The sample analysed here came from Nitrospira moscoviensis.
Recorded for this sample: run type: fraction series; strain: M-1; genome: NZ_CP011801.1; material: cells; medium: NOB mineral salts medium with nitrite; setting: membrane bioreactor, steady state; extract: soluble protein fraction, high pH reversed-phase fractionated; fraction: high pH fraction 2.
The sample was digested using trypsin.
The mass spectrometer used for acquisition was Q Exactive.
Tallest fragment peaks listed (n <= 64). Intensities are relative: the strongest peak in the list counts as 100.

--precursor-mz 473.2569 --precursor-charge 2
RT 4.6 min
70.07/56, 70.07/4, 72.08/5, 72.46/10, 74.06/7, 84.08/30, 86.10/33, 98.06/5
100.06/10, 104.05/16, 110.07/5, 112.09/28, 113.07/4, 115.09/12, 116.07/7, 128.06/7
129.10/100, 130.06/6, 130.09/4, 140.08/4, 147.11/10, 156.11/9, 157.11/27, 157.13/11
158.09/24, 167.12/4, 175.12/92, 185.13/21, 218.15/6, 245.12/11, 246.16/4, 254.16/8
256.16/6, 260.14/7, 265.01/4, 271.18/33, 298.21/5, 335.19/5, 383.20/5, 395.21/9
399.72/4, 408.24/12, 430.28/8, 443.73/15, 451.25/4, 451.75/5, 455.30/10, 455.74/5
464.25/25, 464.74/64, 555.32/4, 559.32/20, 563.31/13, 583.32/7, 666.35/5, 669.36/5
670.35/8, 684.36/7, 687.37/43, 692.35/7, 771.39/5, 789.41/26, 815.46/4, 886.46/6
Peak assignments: 70.07: imm(P), 74.06: imm(T), 86.10: imm(L/I), 112.09: imm(R-NH3), 157.11: y1-H2O, 158.09: y1-NH3, 175.12: y1, 245.12: y2-NH3, 254.16: b2, 383.20: b3, 395.21: y7++, 464.25: prec-H2O++, 464.74: prec-NH3++, 555.32: a5, 563.31: y5, 583.32: b5, 666.35: b6-H2O, 684.36: b6, 692.35: y6, 771.39: b7, 789.41: y7
Putative peptide: RPESLTSR - 99%
PTMs: none; Elemental formula: C38H68N14O14; Calculated monoisotopic mass: 944.5039 Da; Matched intensity: 48%; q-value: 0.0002; Protein's organism: Nitrospira moscoviensis